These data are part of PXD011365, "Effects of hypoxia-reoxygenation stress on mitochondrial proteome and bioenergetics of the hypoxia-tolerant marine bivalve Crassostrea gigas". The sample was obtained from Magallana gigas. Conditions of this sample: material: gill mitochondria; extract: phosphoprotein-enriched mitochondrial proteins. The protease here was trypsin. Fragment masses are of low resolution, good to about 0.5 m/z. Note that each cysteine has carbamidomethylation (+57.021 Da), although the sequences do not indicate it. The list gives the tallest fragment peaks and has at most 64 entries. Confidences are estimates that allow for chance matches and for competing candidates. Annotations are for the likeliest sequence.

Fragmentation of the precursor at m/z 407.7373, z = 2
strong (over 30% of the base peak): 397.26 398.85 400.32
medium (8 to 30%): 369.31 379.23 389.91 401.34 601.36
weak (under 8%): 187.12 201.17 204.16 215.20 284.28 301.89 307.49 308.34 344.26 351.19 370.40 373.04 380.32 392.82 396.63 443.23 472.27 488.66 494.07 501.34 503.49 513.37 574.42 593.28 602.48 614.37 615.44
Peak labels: y4 = 400.32 | y6 = 614.37 | y2-17 = 187.12 | b4-18 = 397.26 | b6-18 = 593.28 | precursor-18(2+) = 398.85 | y4+i = 401.34 | y6+i = 615.44
Call: EATIPVGK
ID confidence: 95%
Close rivals: -
Mods: none
Chemical formula: C36H63N9O12
Share of listed intensity explained: 76%
Bonds covered: 2 of 7
Neutral mass: 813.460 Da